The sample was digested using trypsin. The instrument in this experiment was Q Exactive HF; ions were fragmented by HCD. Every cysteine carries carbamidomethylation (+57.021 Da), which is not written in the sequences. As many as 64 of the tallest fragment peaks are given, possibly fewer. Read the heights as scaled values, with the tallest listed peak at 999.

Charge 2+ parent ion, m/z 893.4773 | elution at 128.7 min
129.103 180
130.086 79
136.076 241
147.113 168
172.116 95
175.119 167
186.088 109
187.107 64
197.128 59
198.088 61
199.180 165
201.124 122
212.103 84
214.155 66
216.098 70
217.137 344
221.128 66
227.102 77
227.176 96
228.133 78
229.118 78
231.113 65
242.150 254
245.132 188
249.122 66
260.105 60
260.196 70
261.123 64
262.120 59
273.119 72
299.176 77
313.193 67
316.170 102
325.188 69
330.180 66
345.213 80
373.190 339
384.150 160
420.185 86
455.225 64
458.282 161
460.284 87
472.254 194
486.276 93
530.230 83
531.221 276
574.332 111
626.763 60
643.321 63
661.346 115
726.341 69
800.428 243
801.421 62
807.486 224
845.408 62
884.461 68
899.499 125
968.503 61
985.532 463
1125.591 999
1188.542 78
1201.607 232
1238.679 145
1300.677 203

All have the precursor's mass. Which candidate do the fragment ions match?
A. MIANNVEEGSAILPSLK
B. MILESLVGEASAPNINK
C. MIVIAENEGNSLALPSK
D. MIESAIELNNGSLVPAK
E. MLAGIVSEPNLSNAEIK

Answer: E, MLAGIVSEPNLSNAEIK.

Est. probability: 99%
Marked peaks:
129.103 y1-18
130.086 y1-17
147.113 y1
186.088 internal NA
187.107 internal VS
201.124 internal LS
212.103 internal PN
217.137 a2
227.102 internal EP
228.133 internal NL
242.150 internal LAG
245.132 b2
260.196 y2
273.119 internal SNA
316.170 b3
325.188 internal PNL
373.190 b4
458.282 a5
486.276 b5
661.346 y6
801.421 b8
884.461 precursor-18^2
968.503 y9-17
985.532 y9
1125.591 b11
1201.607 y11
1300.677 y12